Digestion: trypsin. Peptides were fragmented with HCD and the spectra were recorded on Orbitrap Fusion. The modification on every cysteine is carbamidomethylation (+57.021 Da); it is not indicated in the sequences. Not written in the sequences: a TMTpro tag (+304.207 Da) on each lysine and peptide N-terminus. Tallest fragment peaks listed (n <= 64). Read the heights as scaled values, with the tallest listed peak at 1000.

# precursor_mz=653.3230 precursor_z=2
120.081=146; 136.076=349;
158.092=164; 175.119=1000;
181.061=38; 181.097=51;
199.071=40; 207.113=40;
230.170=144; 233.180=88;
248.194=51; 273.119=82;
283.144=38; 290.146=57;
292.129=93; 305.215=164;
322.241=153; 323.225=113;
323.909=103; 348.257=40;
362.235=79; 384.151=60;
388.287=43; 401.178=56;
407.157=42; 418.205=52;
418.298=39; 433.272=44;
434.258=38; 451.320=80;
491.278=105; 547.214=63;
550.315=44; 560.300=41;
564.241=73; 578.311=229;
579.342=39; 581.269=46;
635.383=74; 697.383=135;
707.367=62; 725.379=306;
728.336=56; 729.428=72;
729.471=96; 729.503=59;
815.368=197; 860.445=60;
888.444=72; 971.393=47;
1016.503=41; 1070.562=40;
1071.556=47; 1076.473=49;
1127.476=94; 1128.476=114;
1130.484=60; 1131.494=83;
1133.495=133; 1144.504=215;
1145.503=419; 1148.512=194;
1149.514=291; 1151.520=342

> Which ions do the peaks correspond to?
y1 +R	175.119
y2 +D	290.146
y3 +Q	418.205
y4 +Y	581.269
y5 +F	728.336
y6 +S	815.368
b1 +G	362.235
b2 +E	491.278
b3 +S	578.311
b4 +F	725.379
b5 +Y	888.444
b6 +Q	1016.503
y1-NH3	158.092
y2-NH3	273.119
y3-NH3	401.178
y4-NH3	564.241
b3-H2O	560.300
b4-H2O	707.367
a3	550.315
a4	697.383
a5	860.445
internal YQ	292.129
internal YQD	407.157
imm. F	120.081
imm. Y	136.076
intact tag	305.215

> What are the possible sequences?
GESFYQDR (99%)

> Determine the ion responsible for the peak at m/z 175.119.
m/z 175.119, ion y1, the last residue (R), charge 1+.

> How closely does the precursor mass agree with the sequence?
Theoretical m/z 653.3234; mass error -0.6 ppm.

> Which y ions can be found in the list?
y1, y2, y3, y4, y5 and y6.